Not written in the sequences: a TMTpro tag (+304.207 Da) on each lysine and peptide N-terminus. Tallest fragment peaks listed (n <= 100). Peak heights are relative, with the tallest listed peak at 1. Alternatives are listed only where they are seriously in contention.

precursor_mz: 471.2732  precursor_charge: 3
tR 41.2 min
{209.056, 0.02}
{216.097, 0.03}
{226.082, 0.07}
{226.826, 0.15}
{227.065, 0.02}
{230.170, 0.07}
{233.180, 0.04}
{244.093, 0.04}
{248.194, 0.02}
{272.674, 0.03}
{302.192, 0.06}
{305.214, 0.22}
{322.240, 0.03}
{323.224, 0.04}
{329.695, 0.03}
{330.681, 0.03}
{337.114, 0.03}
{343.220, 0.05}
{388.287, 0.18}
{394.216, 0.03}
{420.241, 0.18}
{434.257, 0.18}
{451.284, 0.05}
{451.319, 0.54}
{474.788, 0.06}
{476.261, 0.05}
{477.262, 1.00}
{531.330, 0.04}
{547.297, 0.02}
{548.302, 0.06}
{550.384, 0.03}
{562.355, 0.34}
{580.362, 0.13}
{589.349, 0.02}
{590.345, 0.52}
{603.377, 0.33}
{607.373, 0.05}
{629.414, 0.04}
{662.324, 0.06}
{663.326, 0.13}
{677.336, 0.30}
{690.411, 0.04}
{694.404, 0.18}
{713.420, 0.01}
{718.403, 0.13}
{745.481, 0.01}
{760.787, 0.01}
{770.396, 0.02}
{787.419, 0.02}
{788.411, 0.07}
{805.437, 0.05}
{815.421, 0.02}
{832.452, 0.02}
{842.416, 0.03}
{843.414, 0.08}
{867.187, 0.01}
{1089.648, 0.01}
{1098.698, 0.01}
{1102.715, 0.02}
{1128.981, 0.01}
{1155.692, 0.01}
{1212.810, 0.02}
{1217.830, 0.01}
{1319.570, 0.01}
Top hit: DGLQNEK
Assignment confidence: secure, 99%
PTMs: only the fixed ones | Calculated mass: 1410.7964 Da | Matched intensity: 57% | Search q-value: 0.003 | Protein match: Hydroxymethylglutaryl-CoA lyase (mvaB, Q6MHG9) | Protein positions: 14-20 | Taxon: Bdellovibrio bacteriovorus | Residues whose order the peaks leave open: none
Labelled peaks:
451.319 → y1
580.362 → y2
694.404 → y3
420.241 → b1
477.262 → b2
590.345 → b3
718.403 → b4
832.452 → b5
805.437 → y4-17
815.421 → b5-17
562.355 → a3
690.411 → a4
216.097 → int(NE-28)
226.082 → int(NE-18)
244.093 → int(NE)
305.214 → tag ion

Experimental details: The sample material stems from Bdellovibrio bacteriovorus HD100. Enzyme: trypsin. Spectra were acquired on Orbitrap Fusion Lumos.